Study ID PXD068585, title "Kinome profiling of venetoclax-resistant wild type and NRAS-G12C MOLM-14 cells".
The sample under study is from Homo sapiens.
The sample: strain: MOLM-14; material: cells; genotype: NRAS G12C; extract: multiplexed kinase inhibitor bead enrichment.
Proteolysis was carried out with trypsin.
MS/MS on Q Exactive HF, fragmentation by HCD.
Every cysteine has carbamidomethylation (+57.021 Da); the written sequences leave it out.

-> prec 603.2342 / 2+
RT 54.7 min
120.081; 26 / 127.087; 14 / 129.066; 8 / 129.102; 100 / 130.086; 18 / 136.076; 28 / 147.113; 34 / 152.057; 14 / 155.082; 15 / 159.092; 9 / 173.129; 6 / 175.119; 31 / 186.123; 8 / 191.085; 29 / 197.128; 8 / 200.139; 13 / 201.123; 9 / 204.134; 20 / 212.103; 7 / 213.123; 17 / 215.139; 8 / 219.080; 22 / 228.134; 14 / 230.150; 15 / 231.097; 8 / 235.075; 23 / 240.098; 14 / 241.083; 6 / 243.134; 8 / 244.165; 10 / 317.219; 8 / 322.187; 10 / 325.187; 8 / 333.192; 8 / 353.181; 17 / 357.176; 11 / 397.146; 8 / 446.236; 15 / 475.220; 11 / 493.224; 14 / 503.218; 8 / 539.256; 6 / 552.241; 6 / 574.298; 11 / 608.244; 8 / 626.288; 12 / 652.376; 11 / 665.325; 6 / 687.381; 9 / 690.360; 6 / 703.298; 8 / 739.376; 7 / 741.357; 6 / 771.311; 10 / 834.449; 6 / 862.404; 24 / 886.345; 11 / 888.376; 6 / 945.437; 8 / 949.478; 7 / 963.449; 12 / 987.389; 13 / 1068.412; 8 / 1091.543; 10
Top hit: M[Oxidation]ATDYDCWK
Probability correct: 99%
Also possible: none in contention
Molecular formula: C51H72N12O18S2
Calculated mass: 1204.4529 Da
Explained intensity: 37%
Cleavages seen: 7 of 8
Source protein: S-methyl-5'-thioadenosine phosphorylase (MTAP, Q13126)
Protein positions: 217-225
Taxon: Homo sapiens
Measured neutral mass: 1204.454 Da
Termini: one end was not made by the enzyme
Annotated peaks: 129.102: y1-18; 130.086: y1-17; 136.076: Imm-Y; 147.113: y1; 155.082: b2-64; 159.092: Imm-W; 191.085: a2; 219.080: b2; 333.192: y2; 493.224: y3; 608.244: y4; 771.311: y5; 886.345: y6; 987.389: y7